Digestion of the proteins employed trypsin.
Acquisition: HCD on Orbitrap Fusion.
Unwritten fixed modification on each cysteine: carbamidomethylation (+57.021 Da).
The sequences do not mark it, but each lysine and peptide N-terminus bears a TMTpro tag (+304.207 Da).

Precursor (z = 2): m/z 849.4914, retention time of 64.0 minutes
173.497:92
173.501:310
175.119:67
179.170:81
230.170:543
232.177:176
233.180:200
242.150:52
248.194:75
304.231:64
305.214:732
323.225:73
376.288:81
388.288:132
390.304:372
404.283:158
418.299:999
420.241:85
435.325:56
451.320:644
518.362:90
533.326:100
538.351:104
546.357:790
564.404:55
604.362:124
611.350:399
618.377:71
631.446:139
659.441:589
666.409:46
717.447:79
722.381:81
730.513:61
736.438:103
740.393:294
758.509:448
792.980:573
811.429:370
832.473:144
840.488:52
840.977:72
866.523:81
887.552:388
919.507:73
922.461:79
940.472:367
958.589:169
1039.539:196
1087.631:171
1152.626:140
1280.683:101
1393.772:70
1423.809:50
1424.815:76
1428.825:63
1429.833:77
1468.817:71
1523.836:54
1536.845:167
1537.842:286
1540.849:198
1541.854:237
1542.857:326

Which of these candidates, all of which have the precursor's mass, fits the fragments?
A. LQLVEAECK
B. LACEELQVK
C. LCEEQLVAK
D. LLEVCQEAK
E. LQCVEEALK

A, peptide LQLVEAECK. Number of matched b and y ions: 15 for A, 3 for B, 3 for C, 4 for D and 6 for E.

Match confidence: 99%
Peak annotations:
m/z 451.320: y1 +K
m/z 611.350: y2 +C
m/z 740.393: y3 +E
m/z 811.429: y4 +A
m/z 940.472: y5 +E
m/z 1039.539: y6 +V
m/z 1152.626: y7 +L
m/z 1280.683: y8 +Q
m/z 418.299: b1 +L
m/z 546.357: b2 +Q
m/z 659.441: b3 +L
m/z 758.509: b4 +V
m/z 887.552: b5 +E
m/z 958.589: b6 +A
m/z 1087.631: b7 +E
m/z 722.381: y3-H2O
m/z 922.461: y5-H2O
m/z 390.304: a1
m/z 518.362: a2
m/z 631.446: a3
m/z 730.513: a4
m/z 840.488: precursor-H2O(2+)
m/z 840.977: precursor-NH3(2+)
m/z 242.150: internal QL
m/z 305.214: intact tag